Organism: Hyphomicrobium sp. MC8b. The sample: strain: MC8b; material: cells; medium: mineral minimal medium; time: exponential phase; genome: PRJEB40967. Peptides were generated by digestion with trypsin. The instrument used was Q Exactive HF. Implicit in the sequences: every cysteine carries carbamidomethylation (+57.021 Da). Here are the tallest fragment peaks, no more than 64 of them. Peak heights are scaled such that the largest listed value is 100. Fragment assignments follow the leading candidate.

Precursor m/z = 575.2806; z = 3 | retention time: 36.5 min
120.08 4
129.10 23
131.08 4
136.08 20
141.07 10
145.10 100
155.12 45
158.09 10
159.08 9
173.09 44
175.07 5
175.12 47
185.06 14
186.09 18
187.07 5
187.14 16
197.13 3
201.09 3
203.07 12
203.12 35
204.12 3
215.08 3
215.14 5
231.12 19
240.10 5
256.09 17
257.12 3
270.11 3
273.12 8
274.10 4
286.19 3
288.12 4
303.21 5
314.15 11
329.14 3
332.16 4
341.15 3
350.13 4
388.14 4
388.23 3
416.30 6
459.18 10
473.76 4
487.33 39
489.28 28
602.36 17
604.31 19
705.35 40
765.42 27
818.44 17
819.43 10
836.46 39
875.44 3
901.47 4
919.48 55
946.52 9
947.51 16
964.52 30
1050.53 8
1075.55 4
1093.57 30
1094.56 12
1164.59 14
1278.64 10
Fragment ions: int. SA-CO (131.08), Y immonium (136.08), int. SA-H2O (141.07), a2 (145.10), y1-NH3 (158.09), int. SA (159.08), b2 (173.09), int. DS-CO (175.07), y1 (175.12), int. DS-H2O (185.06), int. AN (186.09), int. AD (187.07), int. AE (201.09), int. DS (203.07), int. ADS-H2O (256.09), int. ANA (257.12), b3-H2O (270.11), int. ADS (274.10), y2-NH3 (286.19), b3 (288.12), y2 (303.21), int. AEQ (329.14), int. AYD (350.13), int. DSAN (388.14), y3 (416.30), y8-H2O++ (473.76), y4 (487.33), y5 (602.36), y6 (765.42), y7-H2O (818.44), y7-NH3 (819.43), y7 (836.46), y8-H2O (946.52), y8 (964.52), y9-H2O (1075.55), y9 (1093.57), y10 (1164.59), y11 (1278.64)
Call: TADSANAEQAYDALKR
How sure: 99%
Runners-up: -
Molecular formula: C71H114N22O28
Measured neutral mass: 1722.820 Da